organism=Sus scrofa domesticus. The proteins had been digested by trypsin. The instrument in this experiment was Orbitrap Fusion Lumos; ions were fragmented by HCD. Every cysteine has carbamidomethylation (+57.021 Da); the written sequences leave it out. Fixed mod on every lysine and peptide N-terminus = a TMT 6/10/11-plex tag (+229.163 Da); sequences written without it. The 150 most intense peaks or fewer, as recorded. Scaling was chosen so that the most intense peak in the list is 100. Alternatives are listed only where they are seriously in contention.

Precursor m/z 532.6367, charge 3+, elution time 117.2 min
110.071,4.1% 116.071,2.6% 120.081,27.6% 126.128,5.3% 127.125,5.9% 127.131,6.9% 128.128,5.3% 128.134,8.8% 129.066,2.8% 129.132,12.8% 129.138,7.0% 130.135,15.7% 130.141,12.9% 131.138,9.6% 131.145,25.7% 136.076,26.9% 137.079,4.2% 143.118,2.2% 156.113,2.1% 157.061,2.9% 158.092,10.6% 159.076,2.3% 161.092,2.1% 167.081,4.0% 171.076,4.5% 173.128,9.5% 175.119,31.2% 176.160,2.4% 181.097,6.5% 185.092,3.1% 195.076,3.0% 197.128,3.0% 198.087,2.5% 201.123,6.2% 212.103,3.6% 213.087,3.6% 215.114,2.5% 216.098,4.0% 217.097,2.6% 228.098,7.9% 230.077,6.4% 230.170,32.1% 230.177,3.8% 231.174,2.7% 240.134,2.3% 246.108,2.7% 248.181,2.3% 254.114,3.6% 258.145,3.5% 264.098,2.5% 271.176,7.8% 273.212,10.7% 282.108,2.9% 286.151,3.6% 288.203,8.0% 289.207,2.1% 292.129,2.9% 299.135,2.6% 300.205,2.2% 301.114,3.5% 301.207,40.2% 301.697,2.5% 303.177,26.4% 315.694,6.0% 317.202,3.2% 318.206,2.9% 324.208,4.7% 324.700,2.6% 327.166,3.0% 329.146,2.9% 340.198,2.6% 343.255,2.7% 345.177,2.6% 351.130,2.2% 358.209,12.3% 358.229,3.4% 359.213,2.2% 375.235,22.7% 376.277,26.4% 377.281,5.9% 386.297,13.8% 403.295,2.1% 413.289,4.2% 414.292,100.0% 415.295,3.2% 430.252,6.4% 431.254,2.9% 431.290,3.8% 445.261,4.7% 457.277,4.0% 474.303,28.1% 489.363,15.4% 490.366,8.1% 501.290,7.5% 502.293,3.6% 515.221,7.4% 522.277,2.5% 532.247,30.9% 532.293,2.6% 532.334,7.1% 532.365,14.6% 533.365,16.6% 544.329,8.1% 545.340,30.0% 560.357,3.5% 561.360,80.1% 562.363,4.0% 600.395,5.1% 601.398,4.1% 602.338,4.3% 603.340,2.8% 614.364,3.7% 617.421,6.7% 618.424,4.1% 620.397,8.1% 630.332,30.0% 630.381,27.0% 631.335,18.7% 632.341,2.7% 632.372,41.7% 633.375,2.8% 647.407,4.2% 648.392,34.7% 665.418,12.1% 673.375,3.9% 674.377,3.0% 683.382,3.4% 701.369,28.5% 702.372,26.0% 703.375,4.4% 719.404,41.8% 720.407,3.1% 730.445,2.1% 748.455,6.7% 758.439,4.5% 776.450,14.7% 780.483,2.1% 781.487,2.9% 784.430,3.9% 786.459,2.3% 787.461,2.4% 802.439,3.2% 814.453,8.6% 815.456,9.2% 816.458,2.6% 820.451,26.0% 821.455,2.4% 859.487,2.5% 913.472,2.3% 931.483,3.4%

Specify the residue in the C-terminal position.
R = arginine.

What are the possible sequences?
ALFSQTSSAVSLR (confidence 99%)

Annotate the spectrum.
m/z 120.081: Imm-F
m/z 126.128: tag reporter
m/z 127.125: tag reporter
m/z 127.131: tag reporter
m/z 128.128: tag reporter
m/z 128.134: tag reporter
m/z 129.132: tag reporter
m/z 129.138: tag reporter
m/z 130.135: tag reporter
m/z 130.141: tag reporter
m/z 131.138: tag reporter
m/z 131.145: tag reporter
m/z 158.092: y1-NH3
m/z 159.076: int. SA
m/z 173.128: int. SL-CO
m/z 175.119: y1
m/z 198.087: int. SQ-H2O
m/z 201.123: int. SL
m/z 216.098: int. SQ
m/z 228.098: int. SSA-H2O
m/z 230.170: tag ion
m/z 231.174: tag ion iso1
m/z 240.134: int. SAV-H2O
m/z 246.108: int. SSA
m/z 258.145: int. SAV
m/z 271.176: y2-NH3
m/z 273.212: a1
m/z 288.203: y2
m/z 289.207: y2 iso1
m/z 301.207: b1
m/z 345.177: int. SSAV
m/z 358.209: y3-NH3
m/z 359.213: y3-NH3 iso1
m/z 375.235: y3
m/z 386.297: a2
m/z 414.292: b2
m/z 415.295: b2 iso1
m/z 457.277: y4-NH3
m/z 474.303: y4
m/z 545.340: y5
m/z 561.360: b3
m/z 562.363: b3 iso1
m/z 614.364: y6-H2O
m/z 620.397: a4
m/z 630.381: b4-H2O
m/z 632.372: y6
m/z 633.375: y6 iso1
m/z 648.392: b4
m/z 719.404: y7
m/z 720.407: y7 iso1
m/z 748.455: a5
m/z 758.439: b5-H2O
m/z 776.450: b5
m/z 802.439: y8-H2O
m/z 820.451: y8
m/z 821.455: y8 iso1
m/z 859.487: b6-H2O
m/z 931.483: y9-NH3

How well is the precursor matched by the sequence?
+0.1 ppm, based on a calculated m/z of 532.6367.

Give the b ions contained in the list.
b1, b2, b3, b4 and b5.

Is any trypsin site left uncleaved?
Zero.